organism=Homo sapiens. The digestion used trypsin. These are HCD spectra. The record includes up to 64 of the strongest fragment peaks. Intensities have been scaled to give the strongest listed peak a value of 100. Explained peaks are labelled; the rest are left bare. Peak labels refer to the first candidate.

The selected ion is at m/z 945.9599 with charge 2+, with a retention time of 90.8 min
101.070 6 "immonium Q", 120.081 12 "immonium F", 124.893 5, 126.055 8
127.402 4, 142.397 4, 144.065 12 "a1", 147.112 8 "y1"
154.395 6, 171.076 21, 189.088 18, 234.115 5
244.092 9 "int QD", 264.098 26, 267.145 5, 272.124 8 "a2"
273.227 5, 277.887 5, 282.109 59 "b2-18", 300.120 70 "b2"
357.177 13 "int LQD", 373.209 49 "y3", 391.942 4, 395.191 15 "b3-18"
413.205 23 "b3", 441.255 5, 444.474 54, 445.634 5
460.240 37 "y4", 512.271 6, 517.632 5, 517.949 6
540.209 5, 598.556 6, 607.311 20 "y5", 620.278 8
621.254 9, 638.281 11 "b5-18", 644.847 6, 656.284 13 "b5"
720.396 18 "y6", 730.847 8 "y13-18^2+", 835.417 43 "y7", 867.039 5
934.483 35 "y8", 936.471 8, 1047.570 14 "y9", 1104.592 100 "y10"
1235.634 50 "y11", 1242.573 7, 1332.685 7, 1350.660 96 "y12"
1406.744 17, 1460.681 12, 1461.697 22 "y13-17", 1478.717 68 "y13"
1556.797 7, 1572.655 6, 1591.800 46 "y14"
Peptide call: (ac)-EQLQDMGLVDLFSPEK [0.99]
Molecular formula: C83H131N19O29S
Monoisotopic mass: 1889.9081 Da
Matched intensity: 74%
Bonds covered: 13 of 15
Taxon: Homo sapiens
Order not shown by the fragments: E1-Q2, P14-E15